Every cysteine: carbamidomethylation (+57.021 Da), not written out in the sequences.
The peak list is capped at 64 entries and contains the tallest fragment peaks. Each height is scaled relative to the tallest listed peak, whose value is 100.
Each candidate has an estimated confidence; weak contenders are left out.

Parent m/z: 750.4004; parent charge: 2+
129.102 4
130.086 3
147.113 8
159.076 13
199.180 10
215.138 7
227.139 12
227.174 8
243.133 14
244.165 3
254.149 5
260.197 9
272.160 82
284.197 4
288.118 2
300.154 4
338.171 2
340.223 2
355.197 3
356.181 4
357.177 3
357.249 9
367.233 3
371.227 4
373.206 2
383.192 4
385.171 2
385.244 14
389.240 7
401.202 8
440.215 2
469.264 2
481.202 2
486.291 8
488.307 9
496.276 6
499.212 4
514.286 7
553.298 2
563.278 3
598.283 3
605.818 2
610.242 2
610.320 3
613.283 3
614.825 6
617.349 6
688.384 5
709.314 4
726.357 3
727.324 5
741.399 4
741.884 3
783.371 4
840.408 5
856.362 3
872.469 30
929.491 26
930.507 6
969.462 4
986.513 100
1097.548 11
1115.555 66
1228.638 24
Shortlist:
* TGLLEGGPSAEVELK [0.99]
Modifications: none; Elemental formula: C65H110N16O24; Calculated mass: 1498.7879 Da; Explained intensity: 86%; Cleavages seen: 12 of 14; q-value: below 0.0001; Protein: Pyruvate kinase (NEZAVI_LOCUS10826, A0A9P0MR38); Protein positions: 128-142; Order not fixed by the main ion series: T1-G2, P8-S9
Assigned peaks:
986.513: y10
272.160: b3
1115.555: y11
872.469: y8
929.491: y9
1228.638: y12
243.133: int. LE
385.244: b4
159.076: b2
1097.548: y11-H2O
199.180: int. LL-CO
357.249: a4
488.307: y4
260.197: y2
486.291: a5
227.174: int. LL
147.113: y1
514.286: b5
389.240: y3
215.138: int. LE-CO
617.349: y5
614.825: y12^2
496.276: b5-H2O
688.384: y6
254.149: b3-H2O
371.227: y3-H2O
741.399: precursor-H2O^2
300.154: int. LEG
129.102: y1-H2O
284.197: int. GLL
367.233: b4-H2O
130.086: y1-NH3
610.320: b7-H2O
244.165: a3
357.177: int. LEGG
613.283: int. PSAEVE
741.884: precursor-NH3^2
553.298: b6-H2O
385.171: int. PSAE
605.818: y12-H2O^2
288.118: int. SAE

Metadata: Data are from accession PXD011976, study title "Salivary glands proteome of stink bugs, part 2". Species: Nezara viridula. Sample details: material: salivary glands; sex and stage: mature female; extract: soluble protein extract, trypsin digest. The proteins underwent trypsin digestion. The instrument in this experiment was Q Exactive Plus.